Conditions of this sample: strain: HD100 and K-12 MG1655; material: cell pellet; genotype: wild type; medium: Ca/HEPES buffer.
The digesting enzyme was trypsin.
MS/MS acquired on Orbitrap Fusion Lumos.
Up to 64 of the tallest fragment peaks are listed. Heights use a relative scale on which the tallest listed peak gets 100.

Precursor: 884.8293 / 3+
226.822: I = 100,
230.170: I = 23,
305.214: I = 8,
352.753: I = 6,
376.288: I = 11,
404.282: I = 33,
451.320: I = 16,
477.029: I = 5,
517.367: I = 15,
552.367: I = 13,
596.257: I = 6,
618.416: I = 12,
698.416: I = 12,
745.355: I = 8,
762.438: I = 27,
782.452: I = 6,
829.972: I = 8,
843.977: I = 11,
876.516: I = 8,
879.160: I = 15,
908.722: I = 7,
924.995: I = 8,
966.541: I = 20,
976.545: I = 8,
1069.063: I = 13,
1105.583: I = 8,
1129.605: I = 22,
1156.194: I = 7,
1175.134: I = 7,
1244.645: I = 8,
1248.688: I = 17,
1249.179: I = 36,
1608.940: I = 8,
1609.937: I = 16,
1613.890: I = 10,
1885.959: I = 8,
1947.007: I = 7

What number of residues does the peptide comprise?
It has 15 residues.

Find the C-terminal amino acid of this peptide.
Lysine, K.

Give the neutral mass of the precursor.
From (m/z − 1.00728) × 3 we get 2651.466 Da.

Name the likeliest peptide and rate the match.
{"(tmtpro)-VITWGDK(tmtpro)DYPSTETK(tmtpro)": "confident, 99%"}

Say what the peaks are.
intact tag 305.214; a(1) 376.288; b(1) 404.282; y(1) 451.320; b(2) 517.367; y(2) 552.367; b(3) 618.416; b(8)++ 762.438; y(4) 782.452; y(9)-H2O++ 829.972; b(9)++ 843.977; parent-NH3+++ 879.160; y(11)++ 924.995; y(6) 966.541; b(6) 976.545; y(7) 1129.605

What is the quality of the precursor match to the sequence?
Using the theoretical m/z of 884.8282, one obtains an error of +1.2 ppm.

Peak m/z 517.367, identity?
Peak at m/z 517.367, assigned b(2): the first 2 residues (VI), charge 1+.

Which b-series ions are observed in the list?
b1, b2, b3, b6, b8 and b9.

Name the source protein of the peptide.
OmpA-like domain-containing protein (Bd2244, Q6MKY2), residues 83 to 97.